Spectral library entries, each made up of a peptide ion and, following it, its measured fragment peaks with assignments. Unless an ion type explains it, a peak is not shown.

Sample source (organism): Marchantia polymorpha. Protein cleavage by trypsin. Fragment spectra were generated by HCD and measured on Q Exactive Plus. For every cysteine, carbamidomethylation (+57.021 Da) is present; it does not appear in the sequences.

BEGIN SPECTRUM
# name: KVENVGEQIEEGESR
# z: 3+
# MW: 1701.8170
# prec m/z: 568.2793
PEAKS
- peak(706.298, 100.0) "y6"
- peak(577.257, 63.1) "y5"
- peak(448.214, 51.0) "y4"
- peak(884.443, 44.0) "b8"
- peak(262.150, 34.5) "y2"
- peak(819.383, 32.9) "y7"
- peak(756.388, 26.3) "b7"
- peak(187.071, 25.2) "GE internal"
- peak(102.055, 24.5) "Imm-E"
- peak(570.325, 23.1) "b5"
- peak(101.071, 18.9) "Imm-Q"
- peak(688.288, 16.6) "y6-H2O"
- peak(627.343, 15.0) "b6"
- peak(175.119, 14.4) "y1"
- peak(465.219, 10.1) "y8-H2O++"
- peak(378.698, 10.1) "b7++"
- peak(241.081, 9.1) "EE-H2O internal"
- peak(315.129, 8.4) "GEQ internal"
- peak(867.422, 8.1) "b8-NH3"
- peak(243.134, 7.8) "IE internal"
- peak(471.256, 7.5) "b4"
- peak(930.416, 7.3) "y8-NH3"
- peak(997.523, 6.8) "b9"
- peak(357.213, 6.6) "b3"
- peak(454.227, 6.4) "b4-NH3"
- peak(553.297, 6.2) "b5-NH3"
- peak(559.250, 5.8) "y5-H2O"
- peak(314.176, 5.6) "b6++"
- peak(542.326, 5.6) "a5"
- peak(391.192, 4.9) "y3"
- peak(215.139, 4.9) "IE-CO internal"
- peak(343.161, 4.9) "VEN internal"
- peak(947.441, 4.4) "y8"
- peak(240.097, 4.4) "EQ-H2O internal"
- peak(186.123, 4.1) "NV-CO internal"
- peak(245.125, 4.0) "y2-NH3"
- peak(430.205, 3.8) "y4-H2O"
- peak(258.107, 3.7) "EQ internal"
- peak(159.076, 3.6) "GE-CO internal"
- peak(866.434, 3.5) "b8-H2O"
- peak(259.091, 3.5) "EE internal"
- peak(610.320, 3.1) "b6-NH3"
- peak(228.171, 3.1) "b2"
- peak(434.215, 3.0) "b8-NH3++"
- peak(214.119, 2.9) "NV internal"
- peak(442.725, 2.8) "b8++"
- peak(980.500, 2.8) "b9-NH3"
- peak(339.202, 2.7) "b3-H2O"
- peak(739.364, 2.6) "b7-NH3"
- peak(738.371, 2.6) "b7-H2O"
- peak(285.665, 2.3) "b5++"
- peak(400.183, 2.2) "ENVG internal"
- peak(297.119, 2.2) "GEQ-H2O internal"
- peak(410.198, 2.1) "y7++"
- peak(802.348, 2.0) "y7-NH3"
END SPECTRUM
How sure: 99%

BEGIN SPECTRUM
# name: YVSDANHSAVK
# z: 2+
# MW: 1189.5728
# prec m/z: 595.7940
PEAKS
- peak(235.144, 100.0) "a2"
- peak(928.445, 75.3) "y9"
- peak(136.075, 63.3) "Imm-Y"
- peak(147.112, 27.7) "y1"
- peak(464.727, 24.1) "y9++"
- peak(129.102, 22.2) "y1-H2O"
- peak(263.138, 21.2) "b2"
- peak(514.260, 11.5) "y10++"
- peak(130.086, 10.3) "y1-NH3"
- peak(841.416, 7.5) "y8"
- peak(726.387, 7.4) "y7"
- peak(404.249, 6.5) "y4"
- peak(1027.517, 5.8) "y10"
- peak(911.421, 5.6) "y9-NH3"
- peak(655.349, 5.3) "y6"
- peak(910.433, 4.9) "y9-H2O"
- peak(110.071, 4.5) "Imm-H"
- peak(541.305, 4.5) "y5"
- peak(246.181, 4.3) "y2"
- peak(945.403, 3.6) "b9"
- peak(258.144, 3.1) "SAV internal"
- peak(455.720, 3.1) "y9-H2O++"
- peak(350.170, 2.5) "b3"
- peak(363.695, 2.3) "y7++"
- peak(1044.464, 2.3) "b10"
- peak(421.212, 2.2) "y8++"
- peak(225.098, 2.0) "HS internal"
- peak(101.107, 2.0) "Imm-K"
END SPECTRUM
How sure: 99%

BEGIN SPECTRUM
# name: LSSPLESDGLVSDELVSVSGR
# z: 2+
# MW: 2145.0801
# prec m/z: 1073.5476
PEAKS
- peak(1048.522, 100.0) "y10"
- peak(505.271, 80.4) "y5"
- peak(1147.591, 74.6) "y11"
- peak(1519.761, 59.1) "y15"
- peak(929.971, 55.9) "y18++"
- peak(319.171, 55.3) "y3"
- peak(1317.689, 43.5) "y13"
- peak(604.338, 29.4) "y6"
- peak(340.186, 26.8) "PLE internal"
- peak(1648.809, 26.0) "y16"
- peak(1432.718, 24.8) "y14"
- peak(542.241, 23.2) "PLESD internal"
- peak(427.217, 20.4) "SPLE internal"
- peak(846.457, 18.1) "y8"
- peak(211.143, 17.2) "PL internal"
- peak(973.481, 17.2) "y19++"
- peak(961.484, 16.5) "y9"
- peak(1260.662, 16.0) "y12"
- peak(232.140, 13.9) "y2"
- peak(418.240, 13.2) "y4"
- peak(175.118, 12.8) "y1"
- peak(183.148, 11.6) "PL-CO internal"
- peak(886.409, 10.0) "b9"
- peak(609.319, 9.1) "b6-H2O"
- peak(920.956, 9.0) "y18-H2O++"
- peak(280.166, 8.4) "SPL-H2O internal"
- peak(717.422, 8.2) "y7"
- peak(185.091, 8.1) "SP internal"
- peak(385.206, 7.9) "b4"
- peak(964.470, 7.9) "y19-H2O++"
- peak(298.176, 7.4) "SPL internal"
- peak(270.144, 7.3) "b3-H2O"
- peak(627.338, 7.0) "b6"
- peak(498.284, 6.2) "b5"
- peak(201.122, 5.9) "b2"
- peak(288.155, 5.1) "b3"
- peak(367.196, 5.1) "b4-H2O"
END SPECTRUM
How sure: 99%

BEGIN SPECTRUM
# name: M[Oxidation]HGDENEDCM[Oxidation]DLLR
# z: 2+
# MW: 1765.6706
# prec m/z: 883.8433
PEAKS
- peak(851.845, 100.0) "precursor-CH4SO++"
- peak(1482.585, 36.7) "y12"
- peak(285.101, 35.9) "b2"
- peak(221.103, 25.0) "b2-CH4SO"
- peak(810.325, 16.0) "y13++"
- peak(401.286, 14.9) "y3"
- peak(175.119, 11.4) "y1"
- peak(823.379, 9.0) "y6"
- peak(457.149, 8.1) "b4"
- peak(875.331, 7.9) "precursor-NH3++"
- peak(938.406, 7.4) "y7"
- peak(1310.530, 7.3) "y10"
- peak(713.287, 6.3) "y11++"
- peak(944.308, 5.3) "b8"
END SPECTRUM
How sure: 99%

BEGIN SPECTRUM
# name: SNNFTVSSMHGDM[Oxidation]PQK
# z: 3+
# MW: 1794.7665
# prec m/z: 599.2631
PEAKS
- peak(519.264, 100.0) "y4"
- peak(202.082, 38.8) "b2"
- peak(567.238, 21.3) "y10++"
- peak(667.297, 20.0) "y12++"
- peak(616.772, 16.2) "y11++"
- peak(129.102, 13.9) "y1-H2O"
- peak(120.081, 13.8) "Imm-F"
- peak(828.370, 12.2) "y7"
- peak(185.056, 11.9) "b2-NH3"
- peak(147.113, 9.1) "y1"
- peak(1133.472, 8.9) "y10"
- peak(627.313, 8.2) "y6-CH4SO"
- peak(372.225, 8.0) "y3"
- peak(740.828, 7.8) "y13++"
- peak(110.071, 7.6) "Imm-H"
- peak(1069.472, 7.6) "y10-CH4SO"
- peak(316.125, 7.2) "b3"
- peak(414.688, 6.9) "y7++"
- peak(691.305, 6.3) "y6"
- peak(299.098, 6.1) "b3-NH3"
- peak(797.850, 5.1) "y14++"
- peak(101.071, 5.0) "Imm-Q"
- peak(523.723, 4.4) "y9++"
END SPECTRUM
How sure: 99%